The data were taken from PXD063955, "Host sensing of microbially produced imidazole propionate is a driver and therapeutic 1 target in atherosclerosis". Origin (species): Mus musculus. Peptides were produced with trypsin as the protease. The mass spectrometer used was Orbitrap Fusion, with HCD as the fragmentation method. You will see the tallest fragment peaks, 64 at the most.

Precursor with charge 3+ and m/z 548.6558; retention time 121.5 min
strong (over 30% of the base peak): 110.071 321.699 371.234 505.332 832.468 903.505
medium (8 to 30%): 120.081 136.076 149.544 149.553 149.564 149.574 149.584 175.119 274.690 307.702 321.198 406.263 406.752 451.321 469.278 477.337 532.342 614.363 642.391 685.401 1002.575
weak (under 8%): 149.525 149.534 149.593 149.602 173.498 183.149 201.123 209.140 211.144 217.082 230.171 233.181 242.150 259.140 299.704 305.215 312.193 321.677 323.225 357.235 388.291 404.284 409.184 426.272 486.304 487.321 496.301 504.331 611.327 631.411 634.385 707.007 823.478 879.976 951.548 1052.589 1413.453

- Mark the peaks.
  y1 +R 175.119, y4 +PIT 486.304, y6 +GA 614.363, y7 +A 685.401, y8 +F 832.468, y9 +A 903.505, y10 +V 1002.575, b1 +(tmtpro)-T 406.263, b2 +V 505.332, b3 +H 642.391, b3^2 321.699, b4^2 +V 371.234, b5^2 +A 406.752, y2-NH3 259.140, y4-NH3 469.278, b2-H2O 487.321, a2 477.337, int. PI-CO 183.149, int. PI 211.144, int. PIT 312.193, immonium H 110.071, immonium F 120.081, intact tag 305.215

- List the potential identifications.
  (tmtpro)-TVHVAFAGAPITR (0.99)

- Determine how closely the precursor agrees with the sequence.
  Error in ppm: -1.5 (calculated m/z 548.6566).

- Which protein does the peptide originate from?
  Filamin-C (Flnc, Q8VHX6), residues 450 to 462.

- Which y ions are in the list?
  y1, y4, y6, y7, y8, y9 and y10.

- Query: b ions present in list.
  b1, b2, b3, b4 and b5.